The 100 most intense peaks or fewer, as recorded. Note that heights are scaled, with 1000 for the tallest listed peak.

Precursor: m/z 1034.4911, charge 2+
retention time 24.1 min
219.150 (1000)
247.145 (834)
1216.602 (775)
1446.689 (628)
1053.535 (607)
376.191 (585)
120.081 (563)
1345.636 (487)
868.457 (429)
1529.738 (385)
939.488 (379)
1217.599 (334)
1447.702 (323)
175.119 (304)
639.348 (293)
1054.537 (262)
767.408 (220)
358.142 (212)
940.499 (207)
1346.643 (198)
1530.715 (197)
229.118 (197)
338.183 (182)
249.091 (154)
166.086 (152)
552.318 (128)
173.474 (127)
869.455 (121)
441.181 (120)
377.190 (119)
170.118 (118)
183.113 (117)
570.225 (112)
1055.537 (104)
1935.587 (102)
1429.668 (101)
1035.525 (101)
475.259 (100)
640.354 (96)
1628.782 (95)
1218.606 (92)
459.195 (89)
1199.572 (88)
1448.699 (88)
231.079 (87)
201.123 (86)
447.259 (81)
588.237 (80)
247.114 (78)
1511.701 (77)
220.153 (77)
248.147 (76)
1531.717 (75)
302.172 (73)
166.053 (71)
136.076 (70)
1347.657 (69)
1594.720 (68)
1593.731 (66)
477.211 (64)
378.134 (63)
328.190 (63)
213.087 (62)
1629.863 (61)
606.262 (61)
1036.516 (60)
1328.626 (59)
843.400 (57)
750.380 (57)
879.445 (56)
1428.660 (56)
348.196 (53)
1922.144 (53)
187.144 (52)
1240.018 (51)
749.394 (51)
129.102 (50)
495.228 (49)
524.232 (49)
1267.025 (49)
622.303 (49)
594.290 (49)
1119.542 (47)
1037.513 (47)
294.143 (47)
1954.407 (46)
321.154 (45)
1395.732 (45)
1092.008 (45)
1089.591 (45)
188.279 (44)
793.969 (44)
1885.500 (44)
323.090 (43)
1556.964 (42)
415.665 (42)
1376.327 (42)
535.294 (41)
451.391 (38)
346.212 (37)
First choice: FVEVM(+15.99)TEYNATQSK(+86.04)YR
Conf.: good
Close rivals: none close
PTMs: oxidation on M5 and hydroxyisobutyrylation on K14
Molecular formula: C91H138N22O31S
Calculated mass: 2066.9619 Da
Error: +2.8 ppm
Bond coverage: 14 of 15
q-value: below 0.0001
Source protein: Syntaxin-1B (Stx1b, P61264)
Location: 126-141
Residues whose order the peaks leave open: F1-V2
Peak labels: 120.081 Imm-F, 136.076 Imm-Y, 175.119 y1+, 201.123 int VE-CO, 219.150 a2+, 220.153 a2+ M+1, 229.118 int VE, 231.079 int M(+15.99)T-H2O, 247.114 int VM(+15.99), 247.145 b2+, 248.147 b2+ M+1, 249.091 int M(+15.99)T, 302.172 int SK(+86.04), 321.154 y2-NH3+, 328.190 int VEV, 338.183 y2+, 348.196 a3+, 376.191 b3+, 378.134 int M(+15.99)TE, 447.259 a4+, 475.259 b4+, 535.294 y3-NH3+, 552.318 y3+, 639.348 y4+, 640.354 y4+ M+1, 749.394 y5-H2O+, 750.380 y5-NH3+, 767.408 y5+, 868.457 y6+, 869.455 y6+ M+1, 939.488 y7+, 940.499 y7+ M+1, 1053.535 y8+, 1054.537 y8+ M+1, 1055.537 y8+ M+2, 1199.572 y9-NH3+, 1216.602 y9+, 1217.599 y9+ M+1, 1218.606 y9+ M+2, 1328.626 y10-NH3+, 1345.636 y10+, 1346.643 y10+ M+1, 1347.657 y10+ M+2, 1429.668 y11-NH3+, 1446.689 y11+, 1447.702 y11+ M+1, 1448.699 y11+ M+2, 1529.738 y12-CH4SO+, 1593.731 y12+

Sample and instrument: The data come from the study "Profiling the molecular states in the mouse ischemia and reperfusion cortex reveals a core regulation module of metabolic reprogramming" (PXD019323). The sample comes from Mus musculus. Cleavage enzyme: trypsin. The spectra come from Q Exactive Plus, and fragmentation was by HCD.